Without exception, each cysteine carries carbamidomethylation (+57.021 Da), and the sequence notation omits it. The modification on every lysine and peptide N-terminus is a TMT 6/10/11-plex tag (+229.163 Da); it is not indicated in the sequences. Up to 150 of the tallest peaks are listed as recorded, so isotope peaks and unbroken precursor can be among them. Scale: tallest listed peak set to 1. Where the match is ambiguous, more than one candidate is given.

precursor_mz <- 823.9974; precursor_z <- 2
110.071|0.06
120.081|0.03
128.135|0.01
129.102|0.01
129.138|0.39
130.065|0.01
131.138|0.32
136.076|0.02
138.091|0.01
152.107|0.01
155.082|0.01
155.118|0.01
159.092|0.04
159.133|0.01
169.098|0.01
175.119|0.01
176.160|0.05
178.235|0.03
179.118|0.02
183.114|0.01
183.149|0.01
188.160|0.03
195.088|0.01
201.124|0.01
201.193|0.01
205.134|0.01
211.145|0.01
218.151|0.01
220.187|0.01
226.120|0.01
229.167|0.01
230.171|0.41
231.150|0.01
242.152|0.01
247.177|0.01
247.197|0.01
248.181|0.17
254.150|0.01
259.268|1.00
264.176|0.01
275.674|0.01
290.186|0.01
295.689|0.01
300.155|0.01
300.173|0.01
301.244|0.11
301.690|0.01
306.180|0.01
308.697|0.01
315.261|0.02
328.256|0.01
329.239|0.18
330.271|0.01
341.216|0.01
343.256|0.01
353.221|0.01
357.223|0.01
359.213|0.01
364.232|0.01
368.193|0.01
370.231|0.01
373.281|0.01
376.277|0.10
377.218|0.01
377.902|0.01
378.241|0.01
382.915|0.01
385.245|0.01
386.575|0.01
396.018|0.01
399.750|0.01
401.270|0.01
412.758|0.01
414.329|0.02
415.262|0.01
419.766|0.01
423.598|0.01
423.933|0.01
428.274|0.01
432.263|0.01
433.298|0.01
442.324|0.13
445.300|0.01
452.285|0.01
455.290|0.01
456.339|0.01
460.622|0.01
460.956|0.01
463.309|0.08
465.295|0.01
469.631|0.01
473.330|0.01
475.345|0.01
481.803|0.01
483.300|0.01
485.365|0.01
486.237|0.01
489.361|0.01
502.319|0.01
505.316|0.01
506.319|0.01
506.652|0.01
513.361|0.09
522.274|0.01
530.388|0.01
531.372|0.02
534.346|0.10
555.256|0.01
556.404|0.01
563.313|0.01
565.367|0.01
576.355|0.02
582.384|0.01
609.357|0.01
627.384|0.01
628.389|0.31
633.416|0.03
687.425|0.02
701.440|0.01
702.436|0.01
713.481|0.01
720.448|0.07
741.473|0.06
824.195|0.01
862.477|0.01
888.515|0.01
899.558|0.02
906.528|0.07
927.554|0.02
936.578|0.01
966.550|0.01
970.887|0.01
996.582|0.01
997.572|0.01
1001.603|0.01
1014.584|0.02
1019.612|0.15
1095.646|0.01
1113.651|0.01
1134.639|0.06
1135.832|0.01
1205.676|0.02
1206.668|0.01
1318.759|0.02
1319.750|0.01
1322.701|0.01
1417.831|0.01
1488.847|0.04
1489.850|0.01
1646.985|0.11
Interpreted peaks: 128.135 [reporter], 129.138 [reporter], 131.138 [reporter], 159.092 [imm W], 230.171 [tag ion], 300.155 [internal-LAD], 300.173 [internal-LW], 301.244 [a1], 329.239 [b1], 376.277 [y1], 414.329 [a2], 442.324 [b2], 445.300 [y2-18], 463.309 [y2], 485.365 [a3], 486.237 [internal-ADLW], 513.361 [b3], 534.346 [y3], 628.389 [b4], 633.416 [y4], 713.481 [a5], 720.448 [y5], 741.473 [b5], 888.515 [y6-18], 899.558 [a6], 906.528 [y6], 927.554 [b6], 996.582 [b7-18], 1001.603 [y7-18], 1014.584 [b7], 1019.612 [y7], 1095.646 [b8-18], 1113.651 [b8], 1134.639 [y8], 1205.676 [y9], 1318.759 [y10], 1646.985 [prec]
First choice: VLADLWSVASK (99%)
Molecular formula: C71[13C]8H129N15[15N]2O20; Monoisotopic mass: 1645.9809 Da; Matched intensity: 58%; Protein's organism: Bacillus subtilis; Measured neutral mass: 1645.980 Da

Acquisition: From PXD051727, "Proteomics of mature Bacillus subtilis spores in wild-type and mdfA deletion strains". The origin of the sample is Bacillus subtilis PY79. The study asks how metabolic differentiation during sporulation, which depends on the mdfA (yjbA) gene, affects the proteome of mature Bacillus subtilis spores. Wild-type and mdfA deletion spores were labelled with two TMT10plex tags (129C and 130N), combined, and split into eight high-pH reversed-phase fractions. Experimental condition: strain: PY79; material: mature spores; extract: high pH reversed-phase peptide fraction; fraction: 7. The proteins underwent trypsin digestion. Analysis was carried out on Orbitrap Fusion.